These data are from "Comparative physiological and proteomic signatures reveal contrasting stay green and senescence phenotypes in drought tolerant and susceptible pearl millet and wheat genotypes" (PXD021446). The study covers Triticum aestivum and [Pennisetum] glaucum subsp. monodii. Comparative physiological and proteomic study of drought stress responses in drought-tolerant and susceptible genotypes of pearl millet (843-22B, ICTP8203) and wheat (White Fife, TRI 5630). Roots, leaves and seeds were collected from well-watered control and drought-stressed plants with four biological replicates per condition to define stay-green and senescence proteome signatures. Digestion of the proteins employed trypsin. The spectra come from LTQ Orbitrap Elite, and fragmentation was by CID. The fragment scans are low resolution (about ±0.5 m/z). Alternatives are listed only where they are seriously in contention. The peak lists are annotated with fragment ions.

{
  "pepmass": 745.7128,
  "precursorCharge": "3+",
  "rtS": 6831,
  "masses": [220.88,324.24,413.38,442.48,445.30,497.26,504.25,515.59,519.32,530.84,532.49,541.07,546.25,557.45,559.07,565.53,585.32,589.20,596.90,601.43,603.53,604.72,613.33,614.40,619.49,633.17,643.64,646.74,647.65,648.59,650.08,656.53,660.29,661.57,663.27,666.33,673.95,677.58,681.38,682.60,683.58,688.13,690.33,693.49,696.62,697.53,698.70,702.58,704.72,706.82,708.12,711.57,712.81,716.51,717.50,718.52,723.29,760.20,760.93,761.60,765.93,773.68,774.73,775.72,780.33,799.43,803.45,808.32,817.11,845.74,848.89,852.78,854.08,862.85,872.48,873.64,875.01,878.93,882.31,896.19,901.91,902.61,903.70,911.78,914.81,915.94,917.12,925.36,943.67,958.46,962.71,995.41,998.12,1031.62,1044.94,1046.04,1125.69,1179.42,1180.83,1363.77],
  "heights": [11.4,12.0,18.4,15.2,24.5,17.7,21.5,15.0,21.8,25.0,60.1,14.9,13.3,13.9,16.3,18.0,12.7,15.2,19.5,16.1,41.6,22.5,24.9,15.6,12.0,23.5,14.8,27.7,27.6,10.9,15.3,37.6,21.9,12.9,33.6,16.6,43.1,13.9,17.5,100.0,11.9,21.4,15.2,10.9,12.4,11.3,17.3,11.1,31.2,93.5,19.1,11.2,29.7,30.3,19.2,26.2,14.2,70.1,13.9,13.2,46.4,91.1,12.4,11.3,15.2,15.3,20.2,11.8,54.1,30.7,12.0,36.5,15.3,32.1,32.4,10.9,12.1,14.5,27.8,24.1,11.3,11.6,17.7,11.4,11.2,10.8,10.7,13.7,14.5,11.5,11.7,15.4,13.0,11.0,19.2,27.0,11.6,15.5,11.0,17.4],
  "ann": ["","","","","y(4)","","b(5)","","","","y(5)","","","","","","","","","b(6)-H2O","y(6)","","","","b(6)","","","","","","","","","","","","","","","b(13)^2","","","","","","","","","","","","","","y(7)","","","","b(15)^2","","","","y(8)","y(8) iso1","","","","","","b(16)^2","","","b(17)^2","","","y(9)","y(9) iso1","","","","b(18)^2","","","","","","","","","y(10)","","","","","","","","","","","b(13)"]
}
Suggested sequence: SGETEDNFIADLAVGLASGQIK
ID confidence: confident, 99%
Chemical formula: C96H155N25O36 | Error: +4.4 ppm | Explained intensity: 30% | Cleavages seen: 9 of 21 | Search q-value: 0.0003 | Precursor neutral mass: 2234.117 Da | Order not shown by the fragments: S1-E5, N7-L12, G19-K22